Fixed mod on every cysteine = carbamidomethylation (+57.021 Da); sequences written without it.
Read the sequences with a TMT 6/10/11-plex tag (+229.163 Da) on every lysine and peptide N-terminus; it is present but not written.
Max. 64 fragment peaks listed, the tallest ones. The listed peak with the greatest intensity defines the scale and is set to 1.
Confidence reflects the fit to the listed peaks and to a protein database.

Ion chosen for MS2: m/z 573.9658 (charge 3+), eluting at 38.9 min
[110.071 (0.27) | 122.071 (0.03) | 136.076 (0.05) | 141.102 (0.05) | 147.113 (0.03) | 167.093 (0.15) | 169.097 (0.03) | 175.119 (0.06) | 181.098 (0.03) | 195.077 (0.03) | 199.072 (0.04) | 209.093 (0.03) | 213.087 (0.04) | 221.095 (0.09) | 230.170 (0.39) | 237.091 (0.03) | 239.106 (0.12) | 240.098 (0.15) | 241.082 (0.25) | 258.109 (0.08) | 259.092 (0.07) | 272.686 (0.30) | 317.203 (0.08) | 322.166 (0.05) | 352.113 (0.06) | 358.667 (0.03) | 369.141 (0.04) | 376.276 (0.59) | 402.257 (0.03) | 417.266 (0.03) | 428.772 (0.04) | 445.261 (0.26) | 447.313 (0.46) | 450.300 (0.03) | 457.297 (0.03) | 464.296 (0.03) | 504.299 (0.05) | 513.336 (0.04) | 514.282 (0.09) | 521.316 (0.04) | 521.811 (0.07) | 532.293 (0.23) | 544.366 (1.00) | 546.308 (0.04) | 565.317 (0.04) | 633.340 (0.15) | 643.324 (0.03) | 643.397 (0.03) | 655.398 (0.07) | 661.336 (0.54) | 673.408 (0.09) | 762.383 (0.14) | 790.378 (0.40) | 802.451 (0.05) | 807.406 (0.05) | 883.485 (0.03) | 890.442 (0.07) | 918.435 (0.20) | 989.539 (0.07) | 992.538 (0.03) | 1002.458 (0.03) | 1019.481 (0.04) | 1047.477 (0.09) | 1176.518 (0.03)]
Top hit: SQSEEQEEPAK (almost certain, 99%)
Molecular formula: C66[13C]8H120N16[15N]2O28
Theoretical neutral mass: 1718.8729 Da
Precursor error: +1.6 ppm
Intensity explained: 77%
Source protein: Calcium-independent phospholipase A2-gamma (PNPLA8, Q9NP80)
Observed mass: 1718.876 Da
Residues the ladder does not order: none
Identified fragments:
y3 544.366
y1 376.276
b4 661.336
y2 447.313
b5 790.378
tag ion 230.170
y3++ 272.686
b2 445.261
int. EE-H2O 241.082
b3 532.293
b6 918.435
a4 633.340
int. EQ-H2O 240.098
a5 762.383
b7 1047.477
b3-H2O 514.282
y4 673.408
int. EQ 258.109
b1 317.203
a6 890.442
int. EE 259.092
y4-H2O 655.398
int. PA-CO 141.102
y5 802.451
a3 504.299
a7 1019.481
b4-H2O 643.324
b8 1176.518
int. PA 169.097
a2 417.266

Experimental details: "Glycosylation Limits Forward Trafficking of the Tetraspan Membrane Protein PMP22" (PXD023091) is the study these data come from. Organism(s): Homo sapiens. Experimental condition: strain: HEK293; material: cell lysate; treatment: anti-myc co-immunoprecipitation (PMP22 bait); extract: anti-myc immunoprecipitate; method: TMT 6-plex, MudPIT LC-MS/MS. Digest: trypsin. Fragmentation type: HCD.